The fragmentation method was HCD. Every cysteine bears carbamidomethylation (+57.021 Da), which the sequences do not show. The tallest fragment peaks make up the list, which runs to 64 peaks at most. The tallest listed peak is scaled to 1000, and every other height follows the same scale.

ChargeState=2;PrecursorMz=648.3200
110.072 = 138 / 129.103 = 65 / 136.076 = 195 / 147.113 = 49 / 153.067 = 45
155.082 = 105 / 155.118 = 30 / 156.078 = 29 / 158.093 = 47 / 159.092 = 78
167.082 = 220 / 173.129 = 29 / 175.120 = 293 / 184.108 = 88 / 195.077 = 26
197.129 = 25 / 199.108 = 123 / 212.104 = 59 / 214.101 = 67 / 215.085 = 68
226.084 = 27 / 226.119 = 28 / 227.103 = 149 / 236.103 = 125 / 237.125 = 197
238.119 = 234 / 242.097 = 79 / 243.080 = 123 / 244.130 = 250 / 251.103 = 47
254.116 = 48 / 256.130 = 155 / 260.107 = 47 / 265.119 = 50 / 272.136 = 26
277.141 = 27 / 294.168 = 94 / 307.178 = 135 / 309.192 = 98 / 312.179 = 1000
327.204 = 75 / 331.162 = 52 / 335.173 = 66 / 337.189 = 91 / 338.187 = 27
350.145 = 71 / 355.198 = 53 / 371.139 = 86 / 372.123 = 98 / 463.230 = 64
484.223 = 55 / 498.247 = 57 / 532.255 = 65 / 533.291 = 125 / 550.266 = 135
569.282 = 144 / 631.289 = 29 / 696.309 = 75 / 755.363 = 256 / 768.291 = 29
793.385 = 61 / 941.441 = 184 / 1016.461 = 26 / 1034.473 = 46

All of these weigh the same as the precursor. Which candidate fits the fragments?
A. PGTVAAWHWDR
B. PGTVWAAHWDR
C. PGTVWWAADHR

C

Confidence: 0.99
Matched peaks:
110.072,H immonium
155.082,b2
158.093,y1-NH3
159.092,W immonium
175.120,y1
238.119,b3-H2O
256.130,b3
294.168,y2-H2O
312.179,y2
327.204,a4
337.189,b4-H2O
355.198,b4
498.247,y4
569.282,y5
755.363,y6
941.441,y7